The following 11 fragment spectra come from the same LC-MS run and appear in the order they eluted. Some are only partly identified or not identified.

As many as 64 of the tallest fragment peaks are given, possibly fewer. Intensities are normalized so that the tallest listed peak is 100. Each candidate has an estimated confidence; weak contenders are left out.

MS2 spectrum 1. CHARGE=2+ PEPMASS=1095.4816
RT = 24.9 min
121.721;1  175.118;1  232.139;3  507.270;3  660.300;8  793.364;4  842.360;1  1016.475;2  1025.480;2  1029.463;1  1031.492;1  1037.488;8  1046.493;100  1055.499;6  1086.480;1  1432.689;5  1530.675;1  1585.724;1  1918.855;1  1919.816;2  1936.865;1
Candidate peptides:
* [+304.2071]-SDS[+79.9663]RAQAVSEDAGGNEGR | probable
* [+304.2071]-SDSRAQAVS[+79.9663]EDAGGNEGR | outside chance
Same sequence; the site is what is uncertain.
Explained peaks for the leading candidate: 175.118 is y1 | 232.139 is y2 | 507.270 is b2 | 660.300 is y7 | 793.364 is y16-98^2 | 842.360 is y16^2 | 1029.463 is b6 | 1046.493 is parent-98^2 | 1086.480 is parent-18^2 | 1432.689 is b11-98 | 1530.675 is b11 | 1585.724 is y16-98

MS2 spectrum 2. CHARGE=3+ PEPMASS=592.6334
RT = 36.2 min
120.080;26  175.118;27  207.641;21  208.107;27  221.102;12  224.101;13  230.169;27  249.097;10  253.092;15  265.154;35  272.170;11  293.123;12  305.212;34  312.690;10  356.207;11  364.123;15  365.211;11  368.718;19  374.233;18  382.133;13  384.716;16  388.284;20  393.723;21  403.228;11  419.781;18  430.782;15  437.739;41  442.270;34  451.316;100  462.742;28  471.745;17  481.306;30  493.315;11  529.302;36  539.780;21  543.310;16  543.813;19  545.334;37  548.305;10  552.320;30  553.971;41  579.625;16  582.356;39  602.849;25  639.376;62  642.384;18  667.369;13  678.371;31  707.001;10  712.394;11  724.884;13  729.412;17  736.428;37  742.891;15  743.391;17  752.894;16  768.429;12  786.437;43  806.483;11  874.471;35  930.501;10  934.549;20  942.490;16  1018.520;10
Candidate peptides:
* [+304.2071]-HSLSGSS[+79.9663]PGMK[+304.2071] | probable
Explained peaks: 265.154 is b2^2 | 305.212 is intact tag | 312.690 is b3-18^2 | 356.207 is b4-18^2 | 365.211 is b4^2 | 368.718 is y4^2 | 384.716 is b5-18^2 | 393.723 is b5^2 | 403.228 is y5-98^2 | 442.270 is b1 | 451.316 is y1 | 471.745 is b7-98^2 | 529.302 is b2 | 582.356 is y2 | 639.376 is y3 | 642.384 is b3 | 729.412 is b4 | 736.428 is y4 | 768.429 is b5-18 | 786.437 is b5 | 942.490 is b7-98

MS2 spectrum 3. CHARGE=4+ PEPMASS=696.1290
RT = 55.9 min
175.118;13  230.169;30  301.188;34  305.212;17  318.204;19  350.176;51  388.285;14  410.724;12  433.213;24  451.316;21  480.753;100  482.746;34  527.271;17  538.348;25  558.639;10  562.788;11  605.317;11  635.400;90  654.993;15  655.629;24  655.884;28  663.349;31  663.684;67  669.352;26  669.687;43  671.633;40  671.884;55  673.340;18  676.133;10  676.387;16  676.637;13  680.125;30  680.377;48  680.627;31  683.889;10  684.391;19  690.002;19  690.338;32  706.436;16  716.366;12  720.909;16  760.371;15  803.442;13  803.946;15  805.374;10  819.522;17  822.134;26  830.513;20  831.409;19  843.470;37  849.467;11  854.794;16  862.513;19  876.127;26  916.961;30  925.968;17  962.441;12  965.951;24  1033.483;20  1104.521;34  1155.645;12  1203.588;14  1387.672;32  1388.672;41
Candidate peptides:
* [+304.2071]-ETERAS[+79.9663]PIK[+304.2071]M[+15.9949]DLAPSK[+304.2071] | probable
Explained peaks: 305.212 is intact tag | 318.204 is y3^2 | 410.724 is b4^2 | 451.316 is y1 | 480.753 is b6-98^2 | 538.348 is y2 | 635.400 is y3 | 654.993 is b11^3 | 671.633 is parent-98^4 | 671.884 is parent-98^4+i | 680.125 is parent-64^4 | 680.377 is parent-64^4+i | 680.627 is parent-64^4+2i | 706.436 is y4 | 716.366 is b13^3 | 819.522 is y5 | 830.513 is y10-64^2 | 862.513 is y10^2

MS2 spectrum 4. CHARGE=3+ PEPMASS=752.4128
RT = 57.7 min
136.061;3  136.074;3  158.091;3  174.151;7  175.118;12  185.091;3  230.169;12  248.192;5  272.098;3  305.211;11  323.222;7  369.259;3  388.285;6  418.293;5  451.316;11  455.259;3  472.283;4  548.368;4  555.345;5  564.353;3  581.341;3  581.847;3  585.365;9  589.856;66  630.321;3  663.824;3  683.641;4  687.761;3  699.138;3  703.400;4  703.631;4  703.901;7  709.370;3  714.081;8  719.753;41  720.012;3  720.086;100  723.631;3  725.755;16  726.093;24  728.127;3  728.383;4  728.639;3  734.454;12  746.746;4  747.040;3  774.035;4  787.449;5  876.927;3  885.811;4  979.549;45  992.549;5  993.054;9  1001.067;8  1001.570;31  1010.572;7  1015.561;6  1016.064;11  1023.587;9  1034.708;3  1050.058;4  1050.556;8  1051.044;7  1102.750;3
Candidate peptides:
* [+304.2071]-K[+304.2071]RSES[+79.9663]PPAELPSLR | probable
Explained peaks: 158.091 is y1-17 | 175.118 is y1 | 305.211 is intact tag | 369.259 is b1^2 | 455.259 is y4-17 | 472.283 is y4 | 555.345 is b4^2 | 585.365 is y5 | 589.856 is b5-98^2 | 719.753 is parent-98^3 | 720.086 is parent-98^3+i | 979.549 is y9

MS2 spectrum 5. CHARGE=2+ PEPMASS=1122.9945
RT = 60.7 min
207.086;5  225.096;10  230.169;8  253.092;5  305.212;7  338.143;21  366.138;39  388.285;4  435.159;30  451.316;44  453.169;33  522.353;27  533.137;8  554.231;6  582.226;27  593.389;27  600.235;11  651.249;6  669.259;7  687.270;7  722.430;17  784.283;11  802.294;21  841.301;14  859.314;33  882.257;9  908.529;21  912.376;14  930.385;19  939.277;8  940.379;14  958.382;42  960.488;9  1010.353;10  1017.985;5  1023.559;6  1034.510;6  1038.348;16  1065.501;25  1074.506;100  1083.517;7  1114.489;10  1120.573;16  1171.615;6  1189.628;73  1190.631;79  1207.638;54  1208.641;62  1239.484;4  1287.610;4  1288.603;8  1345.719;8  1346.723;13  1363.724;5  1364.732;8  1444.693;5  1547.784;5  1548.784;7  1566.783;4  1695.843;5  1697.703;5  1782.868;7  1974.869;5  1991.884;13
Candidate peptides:
* [+42.0106]-ADHSFSDGVPS[+79.9663]DSVEAAK[+304.2071] | secure
Explained peaks: 207.086 is int(HS-18) | 225.096 is int(HS) | 253.092 is int(DH) | 305.212 is intact tag | 338.143 is a3 | 366.138 is b3 | 435.159 is b4-18 | 451.316 is y1 | 453.169 is b4 | 522.353 is y2 | 582.226 is b5-18 | 593.389 is y3 | 600.235 is b5 | 669.259 is b6-18 | 687.270 is b6 | 722.430 is y4 | 784.283 is b7-18 | 802.294 is b7 | 841.301 is b8-18 | 859.314 is b8 | 908.529 is y6 | 930.385 is a9 | 940.379 is b9-18 | 958.382 is b9 | 1023.559 is y7 | 1114.489 is parent-17^2 | 1189.628 is y9-98 | 1190.631 is y9-98+i | 1239.484 is b12-98 | 1287.610 is y9 | 1345.719 is y11-98 | 1346.723 is y11-98+i | 1547.784 is y13-98 | 1548.784 is y13-98+i

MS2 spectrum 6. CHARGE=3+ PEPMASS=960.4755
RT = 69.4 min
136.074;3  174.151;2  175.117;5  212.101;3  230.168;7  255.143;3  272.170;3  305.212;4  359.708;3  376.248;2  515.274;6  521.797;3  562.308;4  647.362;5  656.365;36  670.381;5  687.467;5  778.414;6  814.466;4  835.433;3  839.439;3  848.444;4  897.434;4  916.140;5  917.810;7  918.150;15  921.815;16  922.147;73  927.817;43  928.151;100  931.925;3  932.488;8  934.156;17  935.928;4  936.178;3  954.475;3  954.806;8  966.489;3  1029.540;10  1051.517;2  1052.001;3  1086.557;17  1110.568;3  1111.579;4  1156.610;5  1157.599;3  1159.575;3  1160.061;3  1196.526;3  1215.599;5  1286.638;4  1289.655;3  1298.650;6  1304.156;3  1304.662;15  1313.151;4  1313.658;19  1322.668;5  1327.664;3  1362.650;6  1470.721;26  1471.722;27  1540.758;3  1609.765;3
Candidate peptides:
* [+304.2071]-AADRLPNLSS[+79.9663]PSAEGPPGPPSGPAPR | favoured
* [+304.2071]-AADRLPNLS[+79.9663]SPSAEGPPGPPSGPAPR | outside chance
Same sequence; the site is what is uncertain.
Explained peaks for the leading candidate: 175.117 is y1 | 255.143 is y2-17 | 272.170 is y2 | 305.212 is intact tag | 359.708 is b4^2 | 376.248 is b1 | 515.274 is y11^2 | 521.797 is b7^2 | 562.308 is b3 | 656.365 is b10-98^2 | 778.414 is y8 | 814.466 is b5-17 | 835.433 is y9 | 848.444 is b14-98^2 | 897.434 is b14^2 | 927.817 is parent-98^3 | 928.151 is parent-98^3+i | 932.488 is y10 | 954.475 is parent-18^3 | 954.806 is parent-17^3 | 1029.540 is y11 | 1051.517 is b18^2 | 1086.557 is y12 | 1110.568 is y23-98^2 | 1215.599 is y13 | 1286.638 is y14 | 1304.156 is b25-98^2 | 1470.721 is y16 | 1471.722 is y16+i

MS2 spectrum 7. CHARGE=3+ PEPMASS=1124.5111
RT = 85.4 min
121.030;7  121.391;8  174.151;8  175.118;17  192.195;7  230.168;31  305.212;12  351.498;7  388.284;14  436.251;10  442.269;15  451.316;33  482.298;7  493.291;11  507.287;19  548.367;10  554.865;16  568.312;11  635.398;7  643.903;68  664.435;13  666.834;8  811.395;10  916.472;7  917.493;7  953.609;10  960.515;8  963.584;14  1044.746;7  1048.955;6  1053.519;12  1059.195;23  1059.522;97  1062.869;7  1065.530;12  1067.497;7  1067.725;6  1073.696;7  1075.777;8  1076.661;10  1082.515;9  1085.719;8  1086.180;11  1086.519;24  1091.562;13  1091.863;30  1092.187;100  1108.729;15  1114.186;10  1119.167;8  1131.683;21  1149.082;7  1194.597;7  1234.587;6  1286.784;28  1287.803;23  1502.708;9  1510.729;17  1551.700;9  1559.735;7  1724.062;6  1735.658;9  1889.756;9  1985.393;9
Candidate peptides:
* [+304.2071]-HGS[+79.9663]GADS[+79.9663]DYENTQSGDPLLGLEGK[+304.2071]R | outside chance
* [+304.2071]-HGS[+79.9663]GADSDY[+79.9663]ENTQSGDPLLGLEGK[+304.2071]R | outside chance
* [+304.2071]-HGS[+79.9663]GADSDYENTQS[+79.9663]GDPLLGLEGK[+304.2071]R | outside chance
* [+304.2071]-HGSGADS[+79.9663]DY[+79.9663]ENTQSGDPLLGLEGK[+304.2071]R | outside chance
Same sequence; the site is what is uncertain.
Explained peaks for the leading candidate: 175.118 is y1 | 305.212 is intact tag | 442.269 is b1 | 482.298 is y6^2 | 568.312 is b3-98 | 635.398 is y9-17^2 | 643.903 is y9^2 | 664.435 is y3 | 811.395 is b6-98 | 963.584 is y6 | 1076.661 is y7 | 1091.863 is parent-98^3 | 1286.784 is y9

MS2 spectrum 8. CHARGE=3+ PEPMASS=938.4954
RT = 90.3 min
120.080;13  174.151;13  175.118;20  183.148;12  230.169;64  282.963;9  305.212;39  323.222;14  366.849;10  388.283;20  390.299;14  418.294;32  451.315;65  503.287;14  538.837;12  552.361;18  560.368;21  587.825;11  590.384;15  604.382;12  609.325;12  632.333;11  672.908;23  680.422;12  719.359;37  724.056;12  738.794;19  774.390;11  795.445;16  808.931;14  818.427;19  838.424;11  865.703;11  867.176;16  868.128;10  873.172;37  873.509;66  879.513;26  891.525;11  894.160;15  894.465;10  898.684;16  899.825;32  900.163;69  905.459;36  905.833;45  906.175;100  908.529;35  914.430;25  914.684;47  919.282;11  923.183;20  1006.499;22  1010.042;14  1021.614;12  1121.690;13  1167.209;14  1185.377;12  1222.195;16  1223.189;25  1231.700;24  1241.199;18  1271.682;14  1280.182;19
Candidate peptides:
* [+304.2071]-IS[+79.9663]S[+79.9663]K[+304.2071]SPGHMVILDQTK[+304.2071] | uncertain
* [+304.2071]-ISS[+79.9663]K[+304.2071]S[+79.9663]PGHMVILDQTK[+304.2071] | outside chance
* [+304.2071]-IS[+79.9663]SK[+304.2071]S[+79.9663]PGHMVILDQTK[+304.2071] | outside chance
Same sequence; the site is what is uncertain.
Explained peaks for the leading candidate: 305.212 is intact tag | 390.299 is a1 | 418.294 is b1 | 451.315 is y1 | 552.361 is y2 | 680.422 is y3 | 795.445 is y4 | 905.833 is parent-98^3 | 906.175 is parent-98^3+i | 908.529 is y5 | 1021.614 is y6

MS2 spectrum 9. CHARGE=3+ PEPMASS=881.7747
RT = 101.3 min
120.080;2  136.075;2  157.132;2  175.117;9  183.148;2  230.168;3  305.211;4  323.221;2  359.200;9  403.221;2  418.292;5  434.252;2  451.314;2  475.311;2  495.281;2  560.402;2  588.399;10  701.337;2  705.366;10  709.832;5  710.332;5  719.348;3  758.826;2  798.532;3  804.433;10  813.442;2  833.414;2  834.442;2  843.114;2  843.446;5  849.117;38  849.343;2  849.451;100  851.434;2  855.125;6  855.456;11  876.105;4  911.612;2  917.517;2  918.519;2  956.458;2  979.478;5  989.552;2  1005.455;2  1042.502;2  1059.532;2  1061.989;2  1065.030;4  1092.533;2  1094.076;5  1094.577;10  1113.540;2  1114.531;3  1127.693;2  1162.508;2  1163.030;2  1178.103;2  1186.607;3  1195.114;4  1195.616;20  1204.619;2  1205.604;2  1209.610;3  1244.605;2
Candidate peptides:
* [+304.2071]-LGLPLLTDC[+57.0215]AQPSRPHGS[+79.9663]PSR | probable
* [+304.2071]-LGLPLLTDC[+57.0215]AQPS[+79.9663]RPHGSPSR | outside chance
Same sequence; the site is what is uncertain.
Explained peaks for the leading candidate: 175.117 is y1 | 305.211 is intact tag | 359.200 is y3 | 418.292 is b1 | 475.311 is b2 | 560.402 is a3 | 588.399 is b3 | 709.832 is y13-98^2 | 710.332 is y13-98^2+i | 719.348 is y7-98 | 758.826 is y13^2 | 798.532 is b5 | 849.117 is parent-98^3 | 849.451 is parent-98^3+i | 876.105 is parent-17^3 | 911.612 is b6 | 979.478 is y18-98^2 | 1059.532 is y10-98 | 1094.076 is b18-98^2 | 1094.577 is b18-98^2+i | 1113.540 is y20^2 | 1127.693 is b8

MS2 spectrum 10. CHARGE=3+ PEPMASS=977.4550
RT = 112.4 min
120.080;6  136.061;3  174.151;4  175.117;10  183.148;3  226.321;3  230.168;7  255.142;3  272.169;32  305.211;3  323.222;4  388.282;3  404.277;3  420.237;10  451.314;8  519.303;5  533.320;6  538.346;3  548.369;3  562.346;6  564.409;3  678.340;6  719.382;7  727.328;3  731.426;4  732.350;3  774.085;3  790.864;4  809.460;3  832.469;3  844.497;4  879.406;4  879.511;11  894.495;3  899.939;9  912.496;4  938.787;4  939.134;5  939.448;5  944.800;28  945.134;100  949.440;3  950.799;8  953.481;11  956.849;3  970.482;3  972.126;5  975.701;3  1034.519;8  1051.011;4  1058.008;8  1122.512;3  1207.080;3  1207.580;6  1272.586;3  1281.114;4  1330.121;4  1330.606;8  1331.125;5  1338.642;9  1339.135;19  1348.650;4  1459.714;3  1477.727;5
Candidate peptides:
* [+304.2071]-DALDLSDINSEPPRGS[+79.9663]FPSFEPR | favoured
* [+304.2071]-DALDLSDINSEPPRGSFPS[+79.9663]FEPR | outside chance
Same sequence; the site is what is uncertain.
Explained peaks for the leading candidate: 120.080 is imm. F | 175.117 is y1 | 255.142 is y2-17 | 272.169 is y2 | 305.211 is intact tag | 420.237 is b1 | 678.340 is y12-98^2 | 719.382 is b4 | 727.328 is y12^2 | 832.469 is b5 | 899.939 is y16-98^2 | 944.800 is parent-98^3 | 1034.519 is b7 | 1051.011 is b17-98^2 | 1207.080 is y22-98^2 | 1207.580 is y22-98^2+i | 1281.114 is b21-98^2 | 1330.121 is b21^2 | 1459.714 is b11-18 | 1477.727 is b11

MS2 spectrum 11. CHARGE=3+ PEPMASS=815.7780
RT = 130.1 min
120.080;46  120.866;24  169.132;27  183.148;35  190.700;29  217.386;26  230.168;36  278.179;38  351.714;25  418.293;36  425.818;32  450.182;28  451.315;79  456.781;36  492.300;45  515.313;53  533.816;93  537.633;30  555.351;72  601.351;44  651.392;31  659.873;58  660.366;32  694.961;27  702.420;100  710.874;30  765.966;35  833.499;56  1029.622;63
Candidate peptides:
* [+304.2071]-IHFPLATYAPVIS[+79.9663]AEK[+304.2071] | secure
Explained peaks: 120.080 is imm. F | 278.179 is b2^2 | 351.714 is b3^2 | 418.293 is b1 | 451.315 is y1 | 456.781 is b5^2 | 492.300 is b6^2 | 515.313 is y7-98^2 | 533.816 is b7-18^2 | 555.351 is b2 | 651.392 is y3 | 659.873 is b9^2 | 702.420 is b3 | 833.499 is y5-98 | 1029.622 is y7-98

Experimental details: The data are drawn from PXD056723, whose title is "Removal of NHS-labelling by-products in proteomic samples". Species listed for the study: Homo sapiens and Bos taurus. The study develops a post-labelling treatment to reverse over-labelling of serine, threonine and tyrosine residues by NHS-ester isobaric (TMT) reagents, aiming to improve identification and quantitation. A BSA/casein digest was treated with methanol, ammonium hydroxide, hydroxylamine or methylamine, and TMTpro-labelled Expi293 human cell peptides were quenched with Tris, hydroxylamine or methylamine, then pooled and phospho-enriched to test compatibility with phosphopeptides. Tryptic digests labelled with TMTpro, quenched/treated with Tris, hydroxylamine or methylamine (or methanol, ammonium hydroxide for protein mix, 3 h); channels pooled and phosphopeptides enriched with magnetic Zr IMAC beads; LC-MS/MS on Orbitrap Ascend. Sample details: strain: Expi293; material: cell line tryptic peptides; treatment: pooled quench conditions; extract: phosphopeptide enriched (Zr IMAC); pooled channels: Tris, hydroxylamine, methylamine quench. The protein sample was treated with trypsin for digestion. Tandem mass spectra were obtained on Orbitrap Ascend by means of HCD fragmentation.